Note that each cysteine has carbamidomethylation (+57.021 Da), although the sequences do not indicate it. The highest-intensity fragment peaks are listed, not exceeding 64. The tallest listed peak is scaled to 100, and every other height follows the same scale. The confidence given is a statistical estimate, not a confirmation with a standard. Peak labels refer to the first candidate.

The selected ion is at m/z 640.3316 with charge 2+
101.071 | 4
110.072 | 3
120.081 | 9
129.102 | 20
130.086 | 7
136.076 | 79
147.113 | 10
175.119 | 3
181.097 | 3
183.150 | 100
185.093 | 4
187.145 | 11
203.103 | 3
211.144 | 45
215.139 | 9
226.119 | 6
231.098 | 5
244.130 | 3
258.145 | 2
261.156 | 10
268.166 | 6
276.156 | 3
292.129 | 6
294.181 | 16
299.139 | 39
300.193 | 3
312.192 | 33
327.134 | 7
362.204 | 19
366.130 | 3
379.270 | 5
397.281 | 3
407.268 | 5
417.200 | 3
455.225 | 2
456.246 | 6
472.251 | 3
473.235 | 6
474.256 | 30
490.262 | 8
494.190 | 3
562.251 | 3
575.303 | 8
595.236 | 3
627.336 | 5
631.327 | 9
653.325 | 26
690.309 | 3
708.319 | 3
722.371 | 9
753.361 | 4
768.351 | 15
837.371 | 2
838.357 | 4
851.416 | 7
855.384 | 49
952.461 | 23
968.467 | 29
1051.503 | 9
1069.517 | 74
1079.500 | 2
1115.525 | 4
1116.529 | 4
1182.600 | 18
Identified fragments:
* 183.150 = a2
* 136.076 = Imm-Y
* 1069.517 = y9
* 855.384 = y7
* 211.144 = b2
* 312.192 = b3
* 968.467 = y8
* 653.325 = y5
* 129.102 = y1-18
* 362.204 = y3
* 1182.600 = y10
* 294.181 = b3-18
* 768.351 = y6
* 187.145 = internal LT-28
* 261.156 = y2
* 147.113 = y1
* 1051.503 = y9-18
* 631.327 = prec-18(2+)
* 215.139 = internal LT
* 490.262 = y4
* 130.086 = y1-17
* 292.129 = internal YQ
* 473.235 = y4-17
* 627.336 = b6
* 407.268 = b4-18
* 1116.529 = b10-17
* 101.071 = Imm-Q
* 838.357 = y7-17
* 366.130 = internal SN[Deamidated]Y
* 472.251 = y4-18
* 494.190 = internal SN[Deamidated]YQ
* 417.200 = internal TLSN[Deamidated]
* 244.130 = y2-17
* 837.371 = y7-18
Possible sequences:
#1 PLTLSN[Deamidated]YQTNK (0.99)
Monoisotopic mass: 1278.6456 Da
Mass error: +2.4 ppm
Bond coverage: 10 of 10
From protein: Cystatin-B (CSTB, P04080)
Taxon: Homo sapiens
Order not fixed by the main ion series: none
Another precursor seems to contribute: YYTEFTPTEK/2 at m/z 639.80, with y2 276.156, b2 327.134, y4 474.256, y5 575.303, y6 722.371, y7 851.416, y8 952.461, y9 1115.525

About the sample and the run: The sample was obtained from Homo sapiens. Recorded for this sample: material: stimulated saliva; extract: LysC and trypsin digest; method: nano-LC C18 reversed phase, Q Exactive HF, top12 DDA HCD. The enzyme used for digestion was trypsin. Method used for fragmentation: HCD.